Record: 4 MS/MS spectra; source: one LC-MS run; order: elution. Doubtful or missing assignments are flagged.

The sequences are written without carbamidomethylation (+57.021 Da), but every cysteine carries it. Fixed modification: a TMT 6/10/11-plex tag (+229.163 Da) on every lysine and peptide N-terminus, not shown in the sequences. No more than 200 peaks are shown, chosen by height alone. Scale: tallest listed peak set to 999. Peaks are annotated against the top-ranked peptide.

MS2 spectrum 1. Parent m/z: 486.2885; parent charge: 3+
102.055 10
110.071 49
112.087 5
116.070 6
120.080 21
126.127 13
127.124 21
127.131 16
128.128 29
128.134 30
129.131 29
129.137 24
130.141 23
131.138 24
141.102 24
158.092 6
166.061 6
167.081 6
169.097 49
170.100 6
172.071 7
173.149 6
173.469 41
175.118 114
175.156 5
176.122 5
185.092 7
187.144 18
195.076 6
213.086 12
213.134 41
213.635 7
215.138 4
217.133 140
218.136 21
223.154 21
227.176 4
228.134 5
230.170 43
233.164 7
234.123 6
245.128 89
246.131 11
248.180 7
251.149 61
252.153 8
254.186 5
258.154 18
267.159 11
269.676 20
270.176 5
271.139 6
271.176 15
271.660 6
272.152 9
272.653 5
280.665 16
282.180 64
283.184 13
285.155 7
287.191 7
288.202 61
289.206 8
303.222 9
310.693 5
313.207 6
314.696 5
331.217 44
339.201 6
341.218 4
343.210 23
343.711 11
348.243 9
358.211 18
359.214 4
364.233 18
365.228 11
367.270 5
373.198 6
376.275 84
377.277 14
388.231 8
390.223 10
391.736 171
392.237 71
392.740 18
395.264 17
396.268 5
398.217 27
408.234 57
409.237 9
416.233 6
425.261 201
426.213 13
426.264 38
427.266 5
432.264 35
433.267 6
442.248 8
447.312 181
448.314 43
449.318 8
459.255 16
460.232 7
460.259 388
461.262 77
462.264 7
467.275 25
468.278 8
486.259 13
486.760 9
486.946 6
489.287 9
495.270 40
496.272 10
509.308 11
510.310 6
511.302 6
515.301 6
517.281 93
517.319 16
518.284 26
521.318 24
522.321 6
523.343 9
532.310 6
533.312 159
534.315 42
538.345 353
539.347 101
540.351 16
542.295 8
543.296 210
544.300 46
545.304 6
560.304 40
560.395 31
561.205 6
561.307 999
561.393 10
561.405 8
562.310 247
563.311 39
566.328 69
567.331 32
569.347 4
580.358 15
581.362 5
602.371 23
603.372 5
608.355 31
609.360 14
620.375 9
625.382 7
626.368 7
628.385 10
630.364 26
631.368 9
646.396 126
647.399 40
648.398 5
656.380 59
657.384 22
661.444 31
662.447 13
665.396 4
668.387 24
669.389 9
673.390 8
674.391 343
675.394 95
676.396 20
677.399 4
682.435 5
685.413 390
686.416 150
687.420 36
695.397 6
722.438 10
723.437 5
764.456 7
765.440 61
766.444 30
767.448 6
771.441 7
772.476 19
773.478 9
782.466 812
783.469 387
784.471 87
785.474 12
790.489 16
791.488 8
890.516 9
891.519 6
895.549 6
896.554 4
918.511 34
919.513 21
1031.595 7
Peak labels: y1 175.118 | y2 288.202 | y3 425.261 | y3++ 213.134 | y4 538.345 | y4++ 269.676 | y5 685.413 | y5++ 343.210 | y6 782.466 | y6++ 391.736 | y7 895.549 | b1 331.217 | b2 460.259 | b3 561.307 | b4 674.391 | b5 771.441 | b6 918.511 | b7 1031.595 | y1-NH3 158.092 | y2-NH3 271.176 | y3-NH3 408.234 | y4-NH3 521.318 | y5-NH3 668.387 | y6-NH3 765.440 | b2-H2O 442.248 | b3-H2O 543.296 | b4-H2O 656.380 | a1 303.222 | a2 432.264 | a3 533.312 | a4 646.396 | a6 890.516 | internal-TI-CO 187.144 | internal-TI 215.138 | internal-PF-CO 217.133 | internal-LH-CO 223.154 | internal-PF 245.128 | internal-LH 251.149 | internal-IPF 358.211 | internal-LHL 364.233 | internal-FLH 398.217 | internal-PFLH 495.270 | internal-FLHL 511.302 | internal-PFLHL 608.355 | Imm-E 102.055 | Imm-H 110.071 | Imm-R-NH3 112.087 | Imm-F 120.080 | cleaved tag 230.170 | reporter ion 126.127 | reporter ion 127.124 | reporter ion 127.131 | reporter ion 128.128 | reporter ion 128.134 | reporter ion 129.131 | reporter ion 129.137 | reporter ion 130.141 | reporter ion 131.138 | y1 iso1 176.122 | y3++ iso1 213.635 | internal-PF-CO iso1 218.136 | internal-PF iso1 246.131 | internal-LH iso1 252.153 | y4++ iso1 270.176 | y2 iso1 289.206 | y5++ iso1 343.711 | internal-IPF iso1 359.214 | y6++ iso1 392.237 | y6++ iso2 392.740 | y3-NH3 iso1 409.237 | y3 iso1 426.264 | y3 iso2 427.266 | a2 iso1 433.267 | b2 iso1 461.262 | b2 iso2 462.264 | internal-PFLH iso1 496.272 | y4-NH3 iso1 522.321 | a3 iso1 534.315 | y4 iso1 539.347 | y4 iso2 540.351 | b3-H2O iso1 544.300 | b3-H2O iso2 545.304 | b3 iso1 562.310 | b3 iso2 563.311 | internal-PFLHL iso1 609.360 | a4 iso1 647.399 | a4 iso2 648.398 | b4-H2O iso1 657.384 | y5-NH3 iso1 669.389 | b4 iso1 675.394 | b4 iso2 676.396 | b4 iso3 677.399 | y5 iso1 686.416 | y5 iso2 687.420 | y6-NH3 iso1 766.444 | y6-NH3 iso2 767.448 | y6 iso1 783.469 | y6 iso2 784.471 | y6 iso3 785.474 | a6 iso1 891.519 | y7 iso1 896.554 | b6 iso1 919.513
Matches:
* TETIPFLHLR with an M+1 precursor (99%)
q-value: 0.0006
Taxon: Chaetomium thermophilum
Residues the ladder does not order: none

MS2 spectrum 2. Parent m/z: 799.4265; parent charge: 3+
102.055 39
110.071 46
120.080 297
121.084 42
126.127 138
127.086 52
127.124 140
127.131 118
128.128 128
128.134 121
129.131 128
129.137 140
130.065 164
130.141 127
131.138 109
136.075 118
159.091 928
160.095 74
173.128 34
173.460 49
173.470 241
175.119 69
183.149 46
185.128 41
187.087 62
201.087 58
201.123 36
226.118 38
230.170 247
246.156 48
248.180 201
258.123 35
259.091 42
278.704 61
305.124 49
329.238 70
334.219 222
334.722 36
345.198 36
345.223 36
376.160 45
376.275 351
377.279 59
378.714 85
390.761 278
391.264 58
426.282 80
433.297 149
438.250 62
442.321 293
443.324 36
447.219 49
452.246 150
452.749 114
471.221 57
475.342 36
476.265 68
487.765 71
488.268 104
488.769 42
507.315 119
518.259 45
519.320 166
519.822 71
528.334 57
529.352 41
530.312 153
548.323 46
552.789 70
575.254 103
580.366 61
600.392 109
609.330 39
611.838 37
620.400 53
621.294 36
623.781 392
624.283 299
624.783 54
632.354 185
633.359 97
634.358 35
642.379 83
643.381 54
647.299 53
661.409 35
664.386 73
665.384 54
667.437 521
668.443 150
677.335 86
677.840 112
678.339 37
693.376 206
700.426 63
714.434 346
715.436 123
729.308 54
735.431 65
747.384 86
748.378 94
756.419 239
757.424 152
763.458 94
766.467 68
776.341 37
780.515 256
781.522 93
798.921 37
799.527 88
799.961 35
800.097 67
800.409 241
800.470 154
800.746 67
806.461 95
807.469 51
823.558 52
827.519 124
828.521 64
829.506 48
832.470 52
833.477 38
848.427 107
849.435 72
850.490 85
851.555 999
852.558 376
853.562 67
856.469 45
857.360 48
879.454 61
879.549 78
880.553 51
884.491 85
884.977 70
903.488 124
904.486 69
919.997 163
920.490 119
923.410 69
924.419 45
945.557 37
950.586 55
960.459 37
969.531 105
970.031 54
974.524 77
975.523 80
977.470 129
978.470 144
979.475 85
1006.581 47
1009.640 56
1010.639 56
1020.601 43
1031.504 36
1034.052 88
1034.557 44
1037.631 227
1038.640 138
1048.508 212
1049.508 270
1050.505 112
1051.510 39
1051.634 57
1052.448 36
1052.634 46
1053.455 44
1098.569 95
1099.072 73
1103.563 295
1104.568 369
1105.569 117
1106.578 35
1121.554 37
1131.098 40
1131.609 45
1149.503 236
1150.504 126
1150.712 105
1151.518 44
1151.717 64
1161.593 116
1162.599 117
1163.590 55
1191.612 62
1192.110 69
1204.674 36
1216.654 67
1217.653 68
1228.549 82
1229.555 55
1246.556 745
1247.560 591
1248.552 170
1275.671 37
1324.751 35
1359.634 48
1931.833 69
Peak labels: y1 175.119 | y2 246.156 | y3 345.223 | b3 528.334 | b4 642.379 | b5 756.419 | b6 903.488 | b7 974.524 | b8 1103.563 | b9 1216.654 | Imm-E 102.055 | Imm-F 120.080 | cleaved tag 230.170 | reporter ion 126.127 | reporter ion 127.124 | reporter ion 127.131 | reporter ion 128.128 | reporter ion 128.134 | reporter ion 129.131 | reporter ion 129.137 | reporter ion 130.141 | reporter ion 131.138 | Imm-F iso1 121.084 | b4 iso1 643.381 | b5 iso1 757.424 | b6 iso1 904.486 | b7 iso1 975.523 | b8 iso1 1104.568 | b8 iso2 1105.569 | b8 iso3 1106.578 | b9 iso1 1217.653
Matches:
* QGLNNFAEILAETDGVM[Oxidation]VAR with an M+3 precursor (75%)
* something unlisted (25%)

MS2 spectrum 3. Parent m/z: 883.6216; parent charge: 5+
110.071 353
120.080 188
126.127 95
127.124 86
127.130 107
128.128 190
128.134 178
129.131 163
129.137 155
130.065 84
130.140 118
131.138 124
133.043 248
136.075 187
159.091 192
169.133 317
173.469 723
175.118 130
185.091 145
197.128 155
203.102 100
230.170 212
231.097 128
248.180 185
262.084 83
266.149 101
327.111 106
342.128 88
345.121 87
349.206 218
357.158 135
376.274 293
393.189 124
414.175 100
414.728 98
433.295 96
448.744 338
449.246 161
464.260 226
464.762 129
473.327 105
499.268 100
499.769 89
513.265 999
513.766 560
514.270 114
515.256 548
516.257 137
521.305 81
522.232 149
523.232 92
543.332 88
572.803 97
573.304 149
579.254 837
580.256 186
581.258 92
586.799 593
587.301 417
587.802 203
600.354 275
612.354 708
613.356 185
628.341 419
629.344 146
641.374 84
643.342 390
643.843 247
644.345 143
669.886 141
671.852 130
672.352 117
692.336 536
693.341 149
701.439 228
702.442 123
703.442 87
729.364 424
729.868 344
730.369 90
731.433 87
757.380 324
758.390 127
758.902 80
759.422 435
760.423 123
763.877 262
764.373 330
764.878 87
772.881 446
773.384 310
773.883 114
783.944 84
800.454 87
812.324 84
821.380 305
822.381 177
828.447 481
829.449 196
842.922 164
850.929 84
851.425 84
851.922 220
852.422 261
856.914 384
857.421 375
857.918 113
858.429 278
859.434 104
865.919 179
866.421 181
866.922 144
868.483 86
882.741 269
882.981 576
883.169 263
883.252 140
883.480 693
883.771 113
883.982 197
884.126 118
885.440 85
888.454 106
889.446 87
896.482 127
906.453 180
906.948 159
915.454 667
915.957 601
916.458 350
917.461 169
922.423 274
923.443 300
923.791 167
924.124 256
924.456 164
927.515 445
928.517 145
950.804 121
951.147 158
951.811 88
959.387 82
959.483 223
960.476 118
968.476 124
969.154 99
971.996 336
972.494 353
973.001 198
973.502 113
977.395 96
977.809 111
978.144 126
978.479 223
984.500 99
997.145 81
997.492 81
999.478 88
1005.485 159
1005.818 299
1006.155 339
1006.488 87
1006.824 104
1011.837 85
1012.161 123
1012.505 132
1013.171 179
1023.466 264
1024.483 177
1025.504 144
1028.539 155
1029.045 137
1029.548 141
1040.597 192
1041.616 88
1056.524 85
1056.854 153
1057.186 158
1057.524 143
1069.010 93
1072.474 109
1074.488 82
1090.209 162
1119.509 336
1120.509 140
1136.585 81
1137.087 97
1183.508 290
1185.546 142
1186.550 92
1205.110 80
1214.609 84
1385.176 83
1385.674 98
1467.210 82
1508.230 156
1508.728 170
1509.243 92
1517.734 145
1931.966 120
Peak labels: y1 175.118 | y3 393.189 | y4 522.232 | y5 579.254 | y6 692.336 | y7 821.380 | y8 922.423 | y9 1023.466 | y10 1183.508 | b4 612.354 | b5 759.422 | b6 896.482 | b6++ 448.744 | b7++ 513.265 | b8++ 586.799 | b9++ 643.342 | b10++ 671.852 | b11++ 729.364 | b12++ 772.881 | b13++ 865.919 | b14++ 915.454 | b15++ 971.996 | b16++ 1028.539 | b23+++ 977.809 | y5-CH4SO 515.256 | y6-CH4SO 628.341 | y7-CH4SO 757.380 | y8-CH4SO 858.429 | y9-CH4SO 959.483 | y10-CH4SO 1119.509 | b12-H2O++ 763.877 | b13-H2O++ 856.914 | b14-H2O++ 906.453 | b18-H2O++ 1136.585 | b19-H2O++ 1205.110 | a6 868.483 | internal-PV-CO 169.133 | internal-TT-H2O 185.091 | internal-PV 197.128 | internal-TT 203.102 | internal-TE 231.097 | internal-CT 262.084 | internal-PED 342.128 | internal-PVC 357.158 | internal-FHE 414.175 | Imm-H 110.071 | Imm-F 120.080 | Imm-C(cam) 133.043 | Imm-Y 136.075 | Imm-W 159.091 | cleaved tag 230.170 | reporter ion 126.127 | reporter ion 127.124 | reporter ion 127.130 | reporter ion 128.128 | reporter ion 128.134 | reporter ion 129.131 | reporter ion 129.137 | reporter ion 130.140 | reporter ion 131.138 | b6++ iso1 449.246 | b7++ iso1 513.766 | b7++ iso2 514.270 | y5-CH4SO iso1 516.257 | y4 iso1 523.232 | y5 iso1 580.256 | y5 iso2 581.258 | b8++ iso1 587.301 | b8++ iso2 587.802 | b4 iso1 613.356 | y6-CH4SO iso1 629.344 | b9++ iso1 643.843 | b9++ iso2 644.345 | b10++ iso1 672.352 | y6 iso1 693.341 | b11++ iso1 729.868 | b11++ iso2 730.369 | y7-CH4SO iso1 758.390 | b5 iso1 760.423 | b12-H2O++ iso1 764.373 | b12-H2O++ iso2 764.878 | b12++ iso1 773.384 | b12++ iso2 773.883 | y7 iso1 822.381 | b13-H2O++ iso1 857.421 | b13-H2O++ iso2 857.918 | y8-CH4SO iso1 859.434 | b13++ iso1 866.421 | b13++ iso2 866.922 | b14-H2O++ iso1 906.948 | b14++ iso1 915.957 | b14++ iso2 916.458 | b15++ iso1 972.494 | b15++ iso2 973.001 | b15++ iso3 973.502 | b23+++ iso1 978.144 | b23+++ iso2 978.479 | b16++ iso1 1029.045 | b16++ iso2 1029.548 | y10-CH4SO iso1 1120.509 | b18-H2O++ iso1 1137.087
Matches:
* GPIDFHEFIGDSWVILFSHPEDYTPVCTTELGEM[Oxidation]AR with an M+3 precursor (99%)
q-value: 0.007
Taxon: Chaetomium thermophilum
Residues the ladder does not order: G1-D4, F17-Y23, T24-V26, M34-A35

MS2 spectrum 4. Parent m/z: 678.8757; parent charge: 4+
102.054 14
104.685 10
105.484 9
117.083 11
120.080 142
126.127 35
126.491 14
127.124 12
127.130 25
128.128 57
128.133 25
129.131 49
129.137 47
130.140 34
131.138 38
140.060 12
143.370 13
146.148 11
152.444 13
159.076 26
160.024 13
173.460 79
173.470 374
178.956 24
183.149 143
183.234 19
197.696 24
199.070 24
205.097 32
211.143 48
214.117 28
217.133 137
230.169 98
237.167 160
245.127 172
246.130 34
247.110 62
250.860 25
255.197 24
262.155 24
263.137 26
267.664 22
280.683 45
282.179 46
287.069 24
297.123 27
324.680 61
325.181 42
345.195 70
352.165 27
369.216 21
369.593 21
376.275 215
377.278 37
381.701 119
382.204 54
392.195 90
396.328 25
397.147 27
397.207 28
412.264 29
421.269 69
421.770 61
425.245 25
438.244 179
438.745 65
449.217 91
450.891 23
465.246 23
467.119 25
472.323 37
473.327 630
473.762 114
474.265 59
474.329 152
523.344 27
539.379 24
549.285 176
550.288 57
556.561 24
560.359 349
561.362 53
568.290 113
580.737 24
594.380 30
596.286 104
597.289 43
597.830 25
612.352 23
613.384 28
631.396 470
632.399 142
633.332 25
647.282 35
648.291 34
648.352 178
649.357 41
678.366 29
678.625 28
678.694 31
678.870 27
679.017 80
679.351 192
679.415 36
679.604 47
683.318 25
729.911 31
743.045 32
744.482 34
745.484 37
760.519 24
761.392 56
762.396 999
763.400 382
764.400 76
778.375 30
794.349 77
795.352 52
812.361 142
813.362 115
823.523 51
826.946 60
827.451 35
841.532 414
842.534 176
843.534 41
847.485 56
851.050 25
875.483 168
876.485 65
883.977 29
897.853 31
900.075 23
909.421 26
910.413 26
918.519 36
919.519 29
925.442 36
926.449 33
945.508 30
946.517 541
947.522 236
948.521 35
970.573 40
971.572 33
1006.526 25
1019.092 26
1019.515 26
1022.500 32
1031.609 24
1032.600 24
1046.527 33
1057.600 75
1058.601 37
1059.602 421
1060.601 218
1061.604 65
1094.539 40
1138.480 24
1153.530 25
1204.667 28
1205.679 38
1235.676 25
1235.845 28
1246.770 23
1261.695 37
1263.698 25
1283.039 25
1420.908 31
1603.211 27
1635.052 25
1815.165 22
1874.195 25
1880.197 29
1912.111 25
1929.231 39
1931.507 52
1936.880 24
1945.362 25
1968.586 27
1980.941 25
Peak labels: y1 376.275 | y2 473.327 | y2++ 237.167 | y3 560.359 | y3++ 280.683 | y4 631.396 | y5 744.482 | y6 841.532 | y6++ 421.269 | y7 970.573 | y8 1057.600 | y9 1204.667 | y10 1261.695 | y13++ 826.946 | b1 345.195 | b3 549.285 | b4 648.352 | b5 762.396 | b6 875.483 | b7 946.517 | b8 1059.602 | y4-H2O 613.384 | y6-H2O 823.523 | y6-H2O++ 412.264 | a6 847.485 | a7 918.519 | a8 1031.609 | prec++++ 678.625 | internal-AS 159.076 | internal-LP-CO 183.149 | internal-GF 205.097 | internal-LP 211.143 | internal-VN 214.117 | internal-PF-CO 217.133 | internal-PF 245.127 | internal-ALP 282.179 | internal-FFG 352.165 | internal-PFF 392.195 | internal-PFFG 449.217 | internal-PFFGF 596.286 | internal-PFFGFS 683.318 | Imm-E 102.054 | Imm-F 120.080 | cleaved tag 230.169 | reporter ion 126.127 | reporter ion 127.124 | reporter ion 127.130 | reporter ion 128.128 | reporter ion 128.133 | reporter ion 129.131 | reporter ion 129.137 | reporter ion 130.140 | reporter ion 131.138 | internal-PF iso1 246.130 | y1 iso1 377.278 | y6++ iso1 421.770 | y2 iso1 474.329 | b3 iso1 550.288 | y3 iso1 561.362 | internal-PFFGF iso1 597.289 | y4 iso1 632.399 | b4 iso1 649.357 | prec++++ iso1 678.870 | y5 iso1 745.484 | b5 iso1 763.400 | b5 iso2 764.400 | y13++ iso1 827.451 | y6 iso1 842.534 | y6 iso2 843.534 | b6 iso1 876.485 | a7 iso1 919.519 | b7 iso1 947.522 | b7 iso2 948.521 | y7 iso1 971.572 | y8 iso1 1058.601 | b8 iso1 1060.601 | b8 iso2 1061.604 | y9 iso1 1205.679
Matches:
* N[Deamidated]GFVNLALPFFGFSEPIASPK with an M+1 precursor (90%)
Taxon: Chaetomium thermophilum
Residues the ladder does not order: G2-F3, P9-F11

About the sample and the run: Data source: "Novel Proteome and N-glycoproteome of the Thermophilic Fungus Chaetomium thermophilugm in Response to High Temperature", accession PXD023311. The material is from Thermochaetoides thermophila. Recorded for this sample: strain: CGMCC 3.17990; material: mycelium; medium: CCM medium; time: 3 days growth; temperature: 30, 50 and 55 °C mixed in one TMT set; fraction: 3. Proteolytic enzyme: trypsin. Spectra were recorded on Q Exactive Plus using HCD fragmentation.